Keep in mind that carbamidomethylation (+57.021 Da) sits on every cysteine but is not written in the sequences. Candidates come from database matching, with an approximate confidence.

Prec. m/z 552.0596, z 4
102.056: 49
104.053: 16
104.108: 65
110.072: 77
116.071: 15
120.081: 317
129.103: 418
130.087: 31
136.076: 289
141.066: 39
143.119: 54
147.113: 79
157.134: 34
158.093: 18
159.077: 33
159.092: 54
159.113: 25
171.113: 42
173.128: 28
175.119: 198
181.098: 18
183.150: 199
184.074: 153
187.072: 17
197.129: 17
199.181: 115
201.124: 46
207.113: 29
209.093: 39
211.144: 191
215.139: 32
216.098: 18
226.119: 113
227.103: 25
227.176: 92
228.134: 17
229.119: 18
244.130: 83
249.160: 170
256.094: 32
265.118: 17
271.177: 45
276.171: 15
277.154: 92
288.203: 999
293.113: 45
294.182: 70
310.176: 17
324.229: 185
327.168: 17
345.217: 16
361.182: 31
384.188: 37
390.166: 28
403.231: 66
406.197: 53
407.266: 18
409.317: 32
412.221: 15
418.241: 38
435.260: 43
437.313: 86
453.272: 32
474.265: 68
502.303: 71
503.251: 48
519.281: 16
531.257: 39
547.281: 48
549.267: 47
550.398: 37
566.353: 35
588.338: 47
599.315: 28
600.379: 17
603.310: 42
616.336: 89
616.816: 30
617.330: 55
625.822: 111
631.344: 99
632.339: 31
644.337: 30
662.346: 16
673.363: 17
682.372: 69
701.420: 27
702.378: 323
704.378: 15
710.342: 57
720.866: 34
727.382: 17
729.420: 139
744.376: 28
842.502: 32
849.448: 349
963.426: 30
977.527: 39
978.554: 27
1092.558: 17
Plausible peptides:
1) LYEPILLLGTDKFAEVDIR (confidence 0.99)
Formula: C103H165N23O30
Calculated mass: 2204.2093 Da
Bond coverage: 15 of 18
Order taken from the database: L1-Y2, G9-T10, D11-K12
Peak labels: 175.119 y1, 288.203 y2, 403.231 y3, 502.303 y4, 631.344 y5, 702.378 y6, 849.448 y7, 1092.558 y9, 625.822 y11(2+), 682.372 y12(2+), 277.154 b2, 406.197 b3, 503.251 b4, 616.336 b5, 729.420 b6, 842.502 b7, 158.093 y1-NH3, 271.177 y2-NH3, 616.816 y11-H2O(2+), 673.363 y12-H2O(2+), 249.160 a2, 588.338 a5, 701.420 a6, 141.066 int(GT-H2O), 143.119 int(LG-CO), 159.077 int(GT), 171.113 int(LG), 183.150 int(PI-CO), 199.181 int(IL-CO), 201.124 int(EV-CO), 209.093 int(EP-H2O), 211.144 int(PI), 227.103 int(EP), 227.176 int(IL), 229.119 int(EV), 244.130 int(DK), 265.118 int(YE-CO), 276.171 int(KF), 293.113 int(YE), 324.229 int(PIL), 390.166 int(YEP), 437.313 int(PILL), 453.272 int(EPIL), 550.398 int(PILLL), 102.056 imm(E), 120.081 imm(F), 136.076 imm(Y)

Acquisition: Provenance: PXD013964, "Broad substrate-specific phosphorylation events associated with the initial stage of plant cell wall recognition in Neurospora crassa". The sample under study is from Neurospora crassa. Recorded for this sample: strain: FGSC 2489; genotype: wild type; medium: Vogel's salts, pre-grown on 2% sucrose; treatment: D-galacturonic acid + L-rhamnose; dose: 1 mM each; time: 2 minute. Proteins were digested with trypsin. Note that the instrument was Q Exactive.